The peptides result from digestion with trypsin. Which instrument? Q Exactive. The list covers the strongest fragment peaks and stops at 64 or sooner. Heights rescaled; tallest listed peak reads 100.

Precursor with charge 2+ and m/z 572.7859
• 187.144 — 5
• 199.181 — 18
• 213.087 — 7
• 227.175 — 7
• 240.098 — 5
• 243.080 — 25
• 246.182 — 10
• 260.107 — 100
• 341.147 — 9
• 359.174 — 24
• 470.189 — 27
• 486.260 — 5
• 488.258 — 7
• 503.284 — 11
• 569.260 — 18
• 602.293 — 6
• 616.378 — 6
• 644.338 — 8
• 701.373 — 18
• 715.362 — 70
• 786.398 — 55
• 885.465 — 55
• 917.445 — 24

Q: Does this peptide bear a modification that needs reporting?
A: No modifications to list.

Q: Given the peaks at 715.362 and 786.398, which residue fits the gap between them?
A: The residue mass of alanine (A) is 71.037, which matches the gap of 71.036.

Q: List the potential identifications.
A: MQVAPDQEVK (99%)

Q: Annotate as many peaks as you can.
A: int. PD at 213.087; b(2)-NH3+ at 243.080; y(2)+ at 246.182; b(2)+ at 260.107; int. PDQ at 341.147; b(3)+ at 359.174; int. PDQE at 470.189; y(4)-NH3+ at 486.260; y(4)+ at 503.284; int. PDQEV at 569.260; y(6)+ at 715.362; y(7)+ at 786.398; y(8)+ at 885.465